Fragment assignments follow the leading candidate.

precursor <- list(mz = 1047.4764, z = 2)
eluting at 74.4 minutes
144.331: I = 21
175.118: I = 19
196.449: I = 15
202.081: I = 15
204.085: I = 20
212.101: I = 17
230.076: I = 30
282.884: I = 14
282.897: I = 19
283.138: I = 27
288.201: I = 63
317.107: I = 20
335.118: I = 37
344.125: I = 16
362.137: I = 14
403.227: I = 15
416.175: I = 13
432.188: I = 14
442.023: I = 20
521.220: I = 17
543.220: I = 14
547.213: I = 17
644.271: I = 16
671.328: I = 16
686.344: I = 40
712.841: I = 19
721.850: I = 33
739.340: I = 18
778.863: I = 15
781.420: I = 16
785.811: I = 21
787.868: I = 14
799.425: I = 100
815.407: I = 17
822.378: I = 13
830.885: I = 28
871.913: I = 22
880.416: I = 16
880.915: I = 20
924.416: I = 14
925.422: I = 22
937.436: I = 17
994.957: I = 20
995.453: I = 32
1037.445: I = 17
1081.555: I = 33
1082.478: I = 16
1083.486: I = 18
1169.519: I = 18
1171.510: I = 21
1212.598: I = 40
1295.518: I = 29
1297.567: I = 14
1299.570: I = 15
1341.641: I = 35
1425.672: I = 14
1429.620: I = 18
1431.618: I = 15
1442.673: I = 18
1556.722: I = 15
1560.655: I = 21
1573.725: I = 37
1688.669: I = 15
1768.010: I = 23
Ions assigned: 335.118 [y3+ +NDS], 521.220 [y5+ +SV], 1295.518 [y12+], 686.344 [b6+], 799.425 [b7+ +L], 1081.555 [b10+ +PNA], 1212.598 [b11+ +M], 1341.641 [b12+ +E], 671.328 [b12++], 1442.673 [b13+ +T], 721.850 [b13++], 1573.725 [b14+ +M], 830.885 [b15++ +S], 880.416 [b16++ +V], 937.436 [b17++ +N], 994.957 [b18++ +D], 317.107 [y3-H2O+], 416.175 [y4-H2O+], 781.420 [b7-H2O+], 1425.672 [b13-NH3+], 712.841 [b13-H2O++], 1556.722 [b14-NH3+], 778.863 [b14-NH3++], 822.378 [b15-NH3++], 871.913 [b16-NH3++], 202.081 [int. ND-CO], 212.101 [int. PN], 230.076 [int. ND], 283.138 [int. PNA], 344.125 [int. MET-H2O], 362.137 [int. MET], 432.188 [int. MSVN], 543.220 [int. PNAME], 644.271 [int. PNAMET], 880.915 [b16++ iso1], 995.453 [b18++ iso1]
Suggested sequence: KKQEGDLPNAMETMSVNDS [99%]
Calculated mass: 2092.9405 Da
Share of listed intensity explained: 62%
Bond coverage: 11 of 18
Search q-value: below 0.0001
Taxon: Sparus aurata
Precursor neutral mass: 2092.938 Da
Residues whose order the peaks leave open: K1-D6, P8-A10

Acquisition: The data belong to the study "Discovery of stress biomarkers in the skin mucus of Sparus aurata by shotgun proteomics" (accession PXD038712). Origin (species): Sparus aurata. Experimental condition: material: skin mucus; treatment: hypoxia. Protein digestion was performed with trypsin. Mass spectrometer: Q Exactive.